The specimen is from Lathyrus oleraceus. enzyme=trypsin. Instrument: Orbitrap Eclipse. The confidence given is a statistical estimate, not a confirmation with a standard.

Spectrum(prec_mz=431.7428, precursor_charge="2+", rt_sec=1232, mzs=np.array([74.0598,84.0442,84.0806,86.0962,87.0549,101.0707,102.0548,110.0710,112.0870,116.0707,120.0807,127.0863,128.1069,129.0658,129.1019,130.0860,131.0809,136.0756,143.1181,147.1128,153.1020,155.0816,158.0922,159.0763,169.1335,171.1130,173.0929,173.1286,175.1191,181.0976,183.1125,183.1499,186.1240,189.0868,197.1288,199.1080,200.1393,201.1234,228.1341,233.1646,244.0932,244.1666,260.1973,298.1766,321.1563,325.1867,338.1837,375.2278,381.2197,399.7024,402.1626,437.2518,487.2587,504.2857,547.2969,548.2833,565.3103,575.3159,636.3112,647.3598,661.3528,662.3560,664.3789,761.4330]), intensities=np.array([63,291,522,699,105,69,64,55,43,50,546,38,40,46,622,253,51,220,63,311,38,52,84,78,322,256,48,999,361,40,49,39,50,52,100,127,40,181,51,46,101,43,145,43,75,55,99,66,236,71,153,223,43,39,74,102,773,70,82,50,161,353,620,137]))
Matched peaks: {"175.1191": "y1 +R", "338.1837": "y2 +Y", "437.2518": "y3 +V", "565.3103": "y4 +Q", "664.3789": "y5 +V", "761.4330": "y6 +P", "381.2197": "y6++", "199.1080": "b2 +TP", "298.1766": "b3 +V", "158.0922": "y1-NH3", "321.1563": "y2-NH3", "547.2969": "y4-H2O", "548.2833": "y4-NH3", "181.0976": "b2-H2O", "74.0598": "a1", "171.1130": "a2", "325.1867": "internal-PVQ", "84.0442": "Q-NH3 immonium", "101.0707": "Q immonium", "112.0870": "R-NH3 immonium", "136.0756": "Y immonium"}
Top hit: TPVQVYR
Probability: 99%
Next best: none in contention
Theoretical neutral mass: 861.4709 Da | Precursor error: +0.2 ppm | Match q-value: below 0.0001 | Protein match: Beta-amylase (KIW84_015044, A0A9D5GZU6) | Position in protein: 220-226 | Taxon: Pisum sativum | Measured neutral mass: 861.471 Da | Residues whose order the peaks leave open: none